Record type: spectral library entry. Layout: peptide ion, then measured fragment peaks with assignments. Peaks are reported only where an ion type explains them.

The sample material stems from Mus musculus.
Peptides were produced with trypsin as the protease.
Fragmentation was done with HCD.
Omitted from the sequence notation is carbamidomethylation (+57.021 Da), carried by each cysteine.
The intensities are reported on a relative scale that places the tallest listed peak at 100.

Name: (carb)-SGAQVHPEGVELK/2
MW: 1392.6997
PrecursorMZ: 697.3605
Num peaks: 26
101.071 6 Imm-Q
110.072 25 Imm-H
129.102 43 y1-18
130.086 16 y1-17
147.113 40 y1
170.056 5 b2-18
188.067 8 b2
231.109 7 a3
257.124 22 int GAQ
259.104 41 b3
260.197 34 y2
371.228 8 y3-18
387.164 29 b4
469.203 7 b5-17
486.231 10 b5
512.235 6 int PEGVE
545.328 20 y5
623.290 26 b6
632.336 5 y12(2+)
674.370 7 y6
771.425 100 y7
890.474 17 y8-18
906.407 6 b9
908.484 44 y8
1007.551 17 y9
1134.518 26 b11
Certainty: fairly confident

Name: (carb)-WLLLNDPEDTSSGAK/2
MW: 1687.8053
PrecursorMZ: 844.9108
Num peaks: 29
129.102 4 y1-18
147.113 2 y1
159.092 10 Imm-W
199.181 9 int LL-28
202.098 6 a1
218.150 2 y2
227.176 11 int LL
228.135 2 int LN
230.093 63 b1
275.172 4 y3
342.130 6 int DPE
343.177 100 b2
362.204 7 y4
443.179 2 int PEDT
449.236 10 y5
456.262 29 b3
550.285 14 y6
665.312 10 y7
794.353 6 y8
873.395 7 y9-18
891.407 89 y9
1006.435 16 y10
1103.453 6 y11-17
1120.478 36 y11
1216.541 5 y12-17
1233.562 28 y12
1329.618 2 y13-17
1346.649 12 y13
1459.726 2 y14
Certainty: fairly confident

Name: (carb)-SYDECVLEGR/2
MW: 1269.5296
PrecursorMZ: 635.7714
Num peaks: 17
102.055 17 Imm-E
131.045 6 b1
133.043 6 Imm-C(cam)
136.076 100 Imm-Y
175.119 31 y1
232.140 50 y2
276.099 5 b2-18
361.183 26 y3
409.136 6 b3
474.272 40 y4
538.179 6 b4
573.336 35 y5
733.367 66 y6
844.395 5 y7-18
862.407 42 y7
977.434 72 y8
1140.499 15 y9
Certainty: fairly confident

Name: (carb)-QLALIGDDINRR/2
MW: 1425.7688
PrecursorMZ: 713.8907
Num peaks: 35
101.071 5 Imm-Q
112.087 10 Imm-R-17
144.077 13 a1
172.072 62 b1
175.119 39 y1
268.129 10 b2-17
285.156 76 b2
339.166 26 b3-17
356.193 81 b3
423.214 8 y7(2+)
452.251 13 b4-17
469.277 31 b4
479.757 10 y8(2+)
536.299 12 y9(2+)
541.321 4 y4-17
558.347 33 y4
571.817 13 y10(2+)
628.358 15 y11(2+)
656.347 14 y5-17
673.374 34 y5
704.890 4 p-18(2+)
705.378 100 p-17(2+)
788.404 4 y6
827.408 5 y7-18
828.395 44 y7-17
845.423 17 y7
940.496 10 y8-18
941.479 33 y8-17
958.504 11 y8
1053.584 4 y9-18
1054.565 17 y9-17
1071.589 7 y9
1125.604 15 y10-17
1142.623 5 y10
1238.674 8 y11-17
Certainty: fairly confident